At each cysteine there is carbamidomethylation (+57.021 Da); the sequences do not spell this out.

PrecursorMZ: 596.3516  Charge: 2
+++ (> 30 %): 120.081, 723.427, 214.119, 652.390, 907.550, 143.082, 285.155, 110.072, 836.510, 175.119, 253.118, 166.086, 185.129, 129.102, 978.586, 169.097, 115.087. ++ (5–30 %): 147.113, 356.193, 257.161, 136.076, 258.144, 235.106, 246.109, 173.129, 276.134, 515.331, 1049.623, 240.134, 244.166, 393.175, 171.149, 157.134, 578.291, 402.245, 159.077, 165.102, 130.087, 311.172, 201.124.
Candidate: AAAAALAHLVQR
Reliability: 0.99
Theoretical neutral mass: 1190.6884 Da | Cleavages seen: 9 of 11 | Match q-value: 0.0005 | Neutral mass: 1190.689 Da
Annotation: 175.119 = y1 +R, 402.245 = y3 +VQ, 515.331 = y4 +L, 652.390 = y5 +H, 723.427 = y6 +A, 836.510 = y7 +L, 907.550 = y8 +A, 978.586 = y9 +A, 1049.623 = y10 +A, 143.082 = b2 +AA, 214.119 = b3 +A, 285.155 = b4 +A, 356.193 = b5 +A, 115.087 = a2, 257.161 = a4, 157.134 = int AL-CO, 185.129 = int AL, 110.072 = immonium H

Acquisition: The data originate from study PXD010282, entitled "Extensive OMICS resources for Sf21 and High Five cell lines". Organisms in this study: Spodoptera frugiperda and Trichoplusia ni. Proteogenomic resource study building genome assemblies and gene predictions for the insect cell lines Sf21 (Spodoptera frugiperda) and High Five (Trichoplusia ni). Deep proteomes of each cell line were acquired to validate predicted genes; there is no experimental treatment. Sample details: strain: Sf21; material: cells; extract: tryptic peptides, high pH reversed-phase prefractionated; method: MaxQuant Andromeda peak list, HCD FTMS. Digestion of the proteins employed trypsin. Fragments with a clear isotope pattern were recalculated as singly charged ions.